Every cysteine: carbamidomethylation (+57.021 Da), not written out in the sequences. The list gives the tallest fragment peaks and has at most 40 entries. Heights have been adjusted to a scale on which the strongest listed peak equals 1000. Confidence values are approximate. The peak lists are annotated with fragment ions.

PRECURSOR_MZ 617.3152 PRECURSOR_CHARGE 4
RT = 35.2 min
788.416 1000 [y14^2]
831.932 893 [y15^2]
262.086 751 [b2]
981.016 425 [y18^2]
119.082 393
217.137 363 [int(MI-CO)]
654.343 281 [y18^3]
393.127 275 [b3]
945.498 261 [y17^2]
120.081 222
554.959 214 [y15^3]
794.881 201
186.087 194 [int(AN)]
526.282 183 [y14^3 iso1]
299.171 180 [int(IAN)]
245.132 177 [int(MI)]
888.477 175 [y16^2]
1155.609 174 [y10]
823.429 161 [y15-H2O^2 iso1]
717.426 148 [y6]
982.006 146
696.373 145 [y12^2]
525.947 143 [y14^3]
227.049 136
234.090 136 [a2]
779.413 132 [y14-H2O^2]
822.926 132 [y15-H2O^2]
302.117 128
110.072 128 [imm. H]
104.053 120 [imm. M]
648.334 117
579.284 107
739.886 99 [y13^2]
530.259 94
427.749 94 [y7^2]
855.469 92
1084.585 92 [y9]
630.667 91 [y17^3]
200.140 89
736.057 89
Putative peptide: TCMIANISPSHVATEHTLNTLR
How sure: 99%
Formula: C103H172N32O34S2; Precursor error: +6.6 ppm; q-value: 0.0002; Precursor neutral mass: 2465.232 Da; Order not fixed by the main ion series: T1-C2, H11-V12, T14-E15, T17-R22

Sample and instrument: Sample details: run type: standard; material: synthetic tryptic peptide pool. Recorded with HCD fragmentation (instrument: Orbitrap Fusion ETD). The peptides are synthetic standards.